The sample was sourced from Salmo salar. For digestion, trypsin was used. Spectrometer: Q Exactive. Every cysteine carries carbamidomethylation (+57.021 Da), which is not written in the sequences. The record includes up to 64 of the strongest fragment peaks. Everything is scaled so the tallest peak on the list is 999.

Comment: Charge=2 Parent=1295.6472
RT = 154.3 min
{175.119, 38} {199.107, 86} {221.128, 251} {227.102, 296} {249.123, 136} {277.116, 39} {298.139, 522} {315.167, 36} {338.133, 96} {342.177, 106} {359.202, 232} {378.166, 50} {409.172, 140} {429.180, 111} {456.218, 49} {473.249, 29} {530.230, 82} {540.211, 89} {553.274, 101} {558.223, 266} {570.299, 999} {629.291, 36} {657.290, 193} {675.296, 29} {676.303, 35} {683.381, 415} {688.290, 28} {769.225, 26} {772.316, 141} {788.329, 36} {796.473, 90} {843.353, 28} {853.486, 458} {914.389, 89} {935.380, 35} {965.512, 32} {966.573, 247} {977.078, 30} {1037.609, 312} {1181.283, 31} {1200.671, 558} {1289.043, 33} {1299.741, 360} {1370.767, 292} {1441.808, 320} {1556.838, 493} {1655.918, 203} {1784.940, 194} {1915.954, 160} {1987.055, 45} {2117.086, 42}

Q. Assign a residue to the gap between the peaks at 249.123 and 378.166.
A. Gap of 129.043 observed, consistent with residue mass 129.043 for glutamate (E).

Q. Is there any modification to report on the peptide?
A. No, there is none to report.

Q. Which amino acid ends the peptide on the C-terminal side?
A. Arginine, i.e. R.

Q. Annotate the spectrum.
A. 175.12 y1, 199.11 internal-EP-CO, 221.13 a2, 227.10 internal-EP, 249.12 b2, 277.12 internal-FE, 298.14 internal-PEA, 342.18 y3-NH3, 359.20 y3, 378.17 b3, 429.18 internal-PEAM, 456.22 y4-NH3, 473.25 y4, 553.27 y5-NH3, 558.22 internal-PEAME, 570.30 y5, 657.29 b6-H2O, 675.30 b6, 683.38 y6, 788.33 b7-H2O, 796.47 y7, 853.49 y8, 935.38 b8, 966.57 y9, 1037.61 y10, 1200.67 y11, 1299.74 y12, 1370.77 y13, 1441.81 y14, 1556.84 y15, 1655.92 y16, 1784.94 y17, 1987.06 y19

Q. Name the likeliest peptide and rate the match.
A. TFEPEAMEVDAAVYALGLLPNPSR (prob. 0.99)

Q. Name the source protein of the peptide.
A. Apolipoprotein B-100 (LOC106571178, A0A1S3M854), residues 390 to 413.

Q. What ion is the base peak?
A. Peak at m/z 570.299, assigned y5: the last 5 residues (PNPSR), charge 1+.